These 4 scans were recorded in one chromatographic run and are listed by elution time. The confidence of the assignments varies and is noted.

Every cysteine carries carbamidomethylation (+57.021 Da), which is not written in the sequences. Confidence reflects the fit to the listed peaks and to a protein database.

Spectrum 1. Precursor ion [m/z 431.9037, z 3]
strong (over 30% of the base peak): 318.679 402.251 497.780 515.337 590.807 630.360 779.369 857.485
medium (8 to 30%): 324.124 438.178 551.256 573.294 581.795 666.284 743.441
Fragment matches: y4 402.251, y5 515.337, y10(2+) 590.807, b5 666.284, b6 779.369, y10-H2O(2+) 581.795
Putative IDs:
1. LEEYMILGLGR - 0.75

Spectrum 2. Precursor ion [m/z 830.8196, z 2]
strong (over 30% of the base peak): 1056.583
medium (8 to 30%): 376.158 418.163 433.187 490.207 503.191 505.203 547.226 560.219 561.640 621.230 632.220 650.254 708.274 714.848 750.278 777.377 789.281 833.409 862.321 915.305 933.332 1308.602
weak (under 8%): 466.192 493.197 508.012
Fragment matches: y4 376.158, y5 433.187, y6 490.207, y7 547.226, b9 750.278, b6-H2O 503.191, b7-H2O 560.219, b10-H2O 789.281, b12-H2O 933.332
Putative IDs:
1. EGGGYGGGDGGSYGGGGGGW - 0.90
Modified residues: none; Elemental formula: C69H89N21O28; Calculated monoisotopic mass: 1659.6186 Da; Bonds covered: 5 of 19

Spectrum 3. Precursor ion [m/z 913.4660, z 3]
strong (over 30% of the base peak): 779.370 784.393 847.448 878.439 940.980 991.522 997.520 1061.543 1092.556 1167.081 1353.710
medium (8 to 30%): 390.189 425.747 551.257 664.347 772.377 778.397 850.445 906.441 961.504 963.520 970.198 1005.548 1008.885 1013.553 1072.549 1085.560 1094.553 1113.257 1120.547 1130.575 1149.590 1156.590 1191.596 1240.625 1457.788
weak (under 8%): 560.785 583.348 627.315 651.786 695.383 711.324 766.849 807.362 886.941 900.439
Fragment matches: nothing assigned
Putative IDs: unidentified

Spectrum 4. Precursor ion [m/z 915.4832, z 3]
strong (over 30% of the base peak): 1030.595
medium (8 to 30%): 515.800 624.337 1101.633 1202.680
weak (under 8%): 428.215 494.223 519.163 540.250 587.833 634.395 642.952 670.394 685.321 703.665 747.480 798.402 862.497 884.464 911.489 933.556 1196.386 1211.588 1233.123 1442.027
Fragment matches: nothing assigned
Putative IDs: not identified

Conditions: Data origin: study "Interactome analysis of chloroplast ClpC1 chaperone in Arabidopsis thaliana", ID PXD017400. Sample source (organism): Arabidopsis thaliana. Sample details: material: rosette leaf, StrepTactin affinity eluate. Cleaved with trypsin. Acquired on Q Exactive.